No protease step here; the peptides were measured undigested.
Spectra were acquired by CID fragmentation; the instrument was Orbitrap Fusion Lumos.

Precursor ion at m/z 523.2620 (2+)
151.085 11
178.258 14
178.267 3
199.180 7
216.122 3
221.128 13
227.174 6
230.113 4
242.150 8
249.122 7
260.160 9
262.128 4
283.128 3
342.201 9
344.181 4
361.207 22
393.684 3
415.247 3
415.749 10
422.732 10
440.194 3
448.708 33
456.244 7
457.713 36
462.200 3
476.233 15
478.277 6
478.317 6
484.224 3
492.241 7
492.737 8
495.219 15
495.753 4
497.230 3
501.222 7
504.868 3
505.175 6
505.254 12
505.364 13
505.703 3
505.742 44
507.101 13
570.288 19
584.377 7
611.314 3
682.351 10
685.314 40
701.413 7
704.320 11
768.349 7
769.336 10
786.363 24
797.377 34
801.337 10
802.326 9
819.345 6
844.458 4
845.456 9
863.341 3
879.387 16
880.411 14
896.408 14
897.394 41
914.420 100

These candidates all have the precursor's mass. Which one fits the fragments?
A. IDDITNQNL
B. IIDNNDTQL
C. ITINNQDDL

B, i.e. IIDNNDTQL. Per candidate, the matched b and y ions number 1 for A, 12 for B and 1 for C.

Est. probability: 0.99
Peak assignments: 914.420 b8; 897.394 b8-NH3; 685.314 b6; 786.363 b7; 361.207 y3; 570.288 b5; 476.233 y4; 896.408 b8-H2O; 704.320 y6; 769.336 b7-NH3; 801.337 y7-H2O; 260.160 y2; 342.201 b3; 802.326 y7-NH3; 242.150 y2-H2O; 456.244 b4; 768.349 b7-H2O; 199.180 a2; 227.174 b2; 819.345 y7; 344.181 y3-NH3; 230.113 int. TQ
Further peaks fit a co-eluting peptide: TFDASRTTF [z=2] - 249.122 b2; 611.314 y5; 682.351 y6; 797.377 y7; 880.411 b8